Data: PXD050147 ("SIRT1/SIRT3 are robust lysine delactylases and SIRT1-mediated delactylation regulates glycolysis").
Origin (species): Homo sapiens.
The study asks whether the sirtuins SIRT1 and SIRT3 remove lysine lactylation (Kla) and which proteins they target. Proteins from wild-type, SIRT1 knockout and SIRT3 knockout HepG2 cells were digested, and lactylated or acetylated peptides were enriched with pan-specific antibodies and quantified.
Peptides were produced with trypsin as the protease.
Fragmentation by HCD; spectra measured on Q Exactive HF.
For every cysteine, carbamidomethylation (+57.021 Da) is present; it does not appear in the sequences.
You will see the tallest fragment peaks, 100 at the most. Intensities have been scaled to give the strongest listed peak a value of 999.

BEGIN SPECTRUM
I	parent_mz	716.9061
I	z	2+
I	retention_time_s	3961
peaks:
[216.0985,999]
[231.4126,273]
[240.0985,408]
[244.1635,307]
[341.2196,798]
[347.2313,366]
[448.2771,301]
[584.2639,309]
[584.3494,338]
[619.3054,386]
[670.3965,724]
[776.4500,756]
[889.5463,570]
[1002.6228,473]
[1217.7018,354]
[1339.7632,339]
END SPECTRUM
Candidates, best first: {"SQSQLLNTLTK(+72.02)K": "60%", "SQSQLLNTLTKK(+72.02)": "15%"}
Positional isomers that this scan does not fully resolve.
Neutral mass: 1431.798 Da
Labelled peaks, assuming the first: b2 at 216.0985, int. LLN at 341.2196, y2 at 347.2313, y3 at 448.2771, y6 at 776.4500, y7 at 889.5463, y8 at 1002.6228, y10 at 1217.7018